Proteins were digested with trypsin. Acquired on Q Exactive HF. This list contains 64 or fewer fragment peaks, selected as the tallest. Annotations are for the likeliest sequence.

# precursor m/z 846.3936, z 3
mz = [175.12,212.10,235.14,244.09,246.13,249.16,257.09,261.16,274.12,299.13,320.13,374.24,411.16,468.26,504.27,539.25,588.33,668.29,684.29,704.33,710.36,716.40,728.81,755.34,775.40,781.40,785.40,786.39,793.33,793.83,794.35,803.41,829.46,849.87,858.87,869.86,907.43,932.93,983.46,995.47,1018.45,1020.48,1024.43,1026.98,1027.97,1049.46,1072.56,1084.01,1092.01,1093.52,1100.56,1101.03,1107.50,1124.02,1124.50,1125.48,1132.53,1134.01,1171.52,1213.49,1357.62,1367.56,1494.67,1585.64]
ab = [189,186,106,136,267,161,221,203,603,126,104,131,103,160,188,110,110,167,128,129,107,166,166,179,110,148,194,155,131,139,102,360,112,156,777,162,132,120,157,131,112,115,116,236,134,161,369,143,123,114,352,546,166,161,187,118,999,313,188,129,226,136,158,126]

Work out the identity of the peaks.
175.12 = y1, 710.36 = y6, 781.40 = y7, 1171.52 = y10, 1357.62 = y12, 1494.67 = y13, 932.93 = y17²⁺, 983.46 = y18²⁺, 1026.98 = y19²⁺, 1084.01 = y20²⁺, 1132.53 = y21²⁺, 274.12 = b2, 1125.48 = b21²⁺, 1018.45 = y19-NH3²⁺, 1124.02 = y21-NH3²⁺, 246.13 = a2, 299.13 = internal PNS

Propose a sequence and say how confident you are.
- LC(+57.02)PNSTGAEIHSVC(+57.02)TEAGM(+15.99)FAIR: high, 99%

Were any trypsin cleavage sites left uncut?
It has none.

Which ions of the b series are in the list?
b2 and b21.